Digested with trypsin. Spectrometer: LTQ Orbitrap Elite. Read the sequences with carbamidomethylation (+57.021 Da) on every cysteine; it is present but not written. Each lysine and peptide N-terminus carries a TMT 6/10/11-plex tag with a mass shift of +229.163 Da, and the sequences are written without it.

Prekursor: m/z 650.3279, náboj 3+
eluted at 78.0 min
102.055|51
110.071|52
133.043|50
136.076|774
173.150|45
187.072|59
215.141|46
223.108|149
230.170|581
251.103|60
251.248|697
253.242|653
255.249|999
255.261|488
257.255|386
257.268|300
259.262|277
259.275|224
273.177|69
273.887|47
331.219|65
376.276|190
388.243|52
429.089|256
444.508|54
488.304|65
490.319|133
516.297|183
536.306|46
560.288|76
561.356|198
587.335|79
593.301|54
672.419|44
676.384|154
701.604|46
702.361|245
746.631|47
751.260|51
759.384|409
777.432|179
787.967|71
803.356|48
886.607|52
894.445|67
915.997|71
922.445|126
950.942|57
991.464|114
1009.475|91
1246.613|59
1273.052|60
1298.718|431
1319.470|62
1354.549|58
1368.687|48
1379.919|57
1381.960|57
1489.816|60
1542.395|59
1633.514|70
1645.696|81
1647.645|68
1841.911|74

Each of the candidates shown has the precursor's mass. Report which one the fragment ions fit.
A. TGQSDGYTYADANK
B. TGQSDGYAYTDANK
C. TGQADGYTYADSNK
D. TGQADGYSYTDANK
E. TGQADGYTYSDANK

Answer: D
Number of matched b and y ions: 7 for A, 9 for B, 9 for C, 13 for D and 11 for E.

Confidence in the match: 99%
Peak labels: {"imm. Y": 136.076, "cleaved tag": 230.170, "b6": 759.384, "b5": 702.361, "y3": 561.356, "y1": 376.276, "b3": 516.297, "y5": 777.432, "y4": 676.384, "y2": 490.319, "b7": 922.445, "b8-H2O": 991.464, "b8": 1009.475, "b4": 587.335, "b1": 331.219, "a3": 488.304, "b2": 388.243}